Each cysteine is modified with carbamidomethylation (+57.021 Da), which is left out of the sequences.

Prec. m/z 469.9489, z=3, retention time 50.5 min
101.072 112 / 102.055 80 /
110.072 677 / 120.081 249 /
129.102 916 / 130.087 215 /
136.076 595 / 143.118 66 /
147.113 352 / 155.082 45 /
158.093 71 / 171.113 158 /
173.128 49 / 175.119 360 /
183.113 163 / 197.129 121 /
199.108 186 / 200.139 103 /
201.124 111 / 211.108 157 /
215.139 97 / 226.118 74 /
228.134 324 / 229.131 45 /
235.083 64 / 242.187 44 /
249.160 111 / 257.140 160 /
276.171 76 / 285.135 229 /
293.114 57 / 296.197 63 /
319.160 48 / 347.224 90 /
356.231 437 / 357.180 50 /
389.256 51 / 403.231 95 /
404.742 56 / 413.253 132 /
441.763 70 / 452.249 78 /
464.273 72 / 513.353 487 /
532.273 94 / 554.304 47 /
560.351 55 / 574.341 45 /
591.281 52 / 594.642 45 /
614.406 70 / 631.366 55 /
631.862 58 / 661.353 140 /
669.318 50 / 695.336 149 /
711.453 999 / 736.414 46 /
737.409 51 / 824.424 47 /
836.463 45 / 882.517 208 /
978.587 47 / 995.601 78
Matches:
1) HFKLPTRPGLNK (90%)
Bond coverage: 5 of 11
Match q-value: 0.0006
From protein: Histone deacetylase complex subunit SAP30 (SAP30, O75446)
Protein positions: 164-175
Organism: Homo sapiens
Measured neutral mass: 1406.825 Da
Stretches of unproven order: H1-F2, P5-L10
Identified fragments:
101.072 112 "n/a" / 102.055 80 "n/a" /
110.072 677 "H immonium" / 120.081 249 "F immonium" /
129.102 916 "y1-H2O" / 130.087 215 "y1-NH3" /
136.076 595 "n/a" / 143.118 66 "n/a" /
147.113 352 "y1" / 155.082 45 "n/a" /
158.093 71 "n/a" / 171.113 158 "n/a" /
173.128 49 "n/a" / 175.119 360 "n/a" /
183.113 163 "n/a" / 197.129 121 "n/a" /
199.108 186 "n/a" / 200.139 103 "n/a" /
201.124 111 "n/a" / 211.108 157 "n/a" /
215.139 97 "n/a" / 226.118 74 "n/a" /
228.134 324 "n/a" / 229.131 45 "n/a" /
235.083 64 "n/a" / 242.187 44 "n/a" /
249.160 111 "n/a" / 257.140 160 "a2" /
276.171 76 "n/a" / 285.135 229 "b2" /
293.114 57 "n/a" / 296.197 63 "n/a" /
319.160 48 "n/a" / 347.224 90 "n/a" /
356.231 437 "y3-H2O" / 357.180 50 "n/a" /
389.256 51 "internal FKL" / 403.231 95 "n/a" /
404.742 56 "n/a" / 413.253 132 "y4-H2O" /
441.763 70 "y8++" / 452.249 78 "n/a" /
464.273 72 "p-NH3+++" / 513.353 487 "n/a" /
532.273 94 "n/a" / 554.304 47 "n/a" /
560.351 55 "n/a" / 574.341 45 "b10++" /
591.281 52 "n/a" / 594.642 45 "n/a" /
614.406 70 "n/a" / 631.366 55 "b11++" /
631.862 58 "b11++ 13C" / 661.353 140 "n/a" /
669.318 50 "n/a" / 695.336 149 "n/a" /
711.453 999 "n/a" / 736.414 46 "n/a" /
737.409 51 "n/a" / 824.424 47 "n/a" /
836.463 45 "n/a" / 882.517 208 "y8" /
978.587 47 "n/a" / 995.601 78 "y9"

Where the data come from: The sample was sourced from Homo sapiens. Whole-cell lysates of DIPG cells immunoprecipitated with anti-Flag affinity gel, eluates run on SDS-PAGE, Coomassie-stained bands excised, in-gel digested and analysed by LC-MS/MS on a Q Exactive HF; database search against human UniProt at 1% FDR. Sample details: material: anti-Flag immunoprecipitate from whole-cell lysate; extract: Flag affinity pull-down, SDS-PAGE gel bands. The protein sample was treated with trypsin for digestion. Data were collected with HCD fragmentation on Q Exactive HF.